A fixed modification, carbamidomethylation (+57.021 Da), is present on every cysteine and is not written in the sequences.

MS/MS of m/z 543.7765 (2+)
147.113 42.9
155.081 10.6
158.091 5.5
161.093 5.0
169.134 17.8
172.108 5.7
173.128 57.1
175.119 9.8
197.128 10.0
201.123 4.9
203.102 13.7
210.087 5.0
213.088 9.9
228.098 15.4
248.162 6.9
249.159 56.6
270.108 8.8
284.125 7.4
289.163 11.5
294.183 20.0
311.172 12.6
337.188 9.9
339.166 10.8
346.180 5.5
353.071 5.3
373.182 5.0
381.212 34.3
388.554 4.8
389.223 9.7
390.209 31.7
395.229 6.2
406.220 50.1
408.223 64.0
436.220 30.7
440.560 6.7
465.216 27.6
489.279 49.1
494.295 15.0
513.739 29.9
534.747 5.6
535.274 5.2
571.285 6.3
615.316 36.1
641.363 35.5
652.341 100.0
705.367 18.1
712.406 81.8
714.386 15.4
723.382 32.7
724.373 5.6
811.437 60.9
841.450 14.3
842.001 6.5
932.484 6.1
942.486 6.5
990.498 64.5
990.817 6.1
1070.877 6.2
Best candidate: GSTEAFLSFK (99%)
PTMs: none
Formula: C50H75N11O16
Theoretical neutral mass: 1085.5393 Da
Explained intensity: 22%
Bond coverage: 8 of 9
Organism: Caenorhabditis elegans
Observed mass: 1085.538 Da
Order not shown by the fragments: G1-S2
Fragment annotation: {"y1": 147.113, "y2": 294.183, "y3": 381.212, "y4": 494.295, "y5": 641.363, "y6": 712.406, "y7": 841.450, "y8": 942.486, "b3-H2O": 228.098, "p-NH3++": 535.274}

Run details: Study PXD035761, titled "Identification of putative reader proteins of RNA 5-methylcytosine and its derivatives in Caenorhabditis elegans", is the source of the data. Taxon: Caenorhabditis elegans. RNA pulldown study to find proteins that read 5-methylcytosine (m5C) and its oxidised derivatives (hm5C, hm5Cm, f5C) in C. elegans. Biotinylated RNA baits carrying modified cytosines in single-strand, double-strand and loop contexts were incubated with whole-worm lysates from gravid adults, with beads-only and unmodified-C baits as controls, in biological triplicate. Sample details: material: whole worm lysate, RNA bait pulldown; time: gravid adult; medium: NGM plates with E. coli HB101. The sample was digested using trypsin. The experiment used Q Exactive as its mass spectrometer. Fragment m/z values are singly charged equivalents where a charge could be assigned, and as recorded otherwise.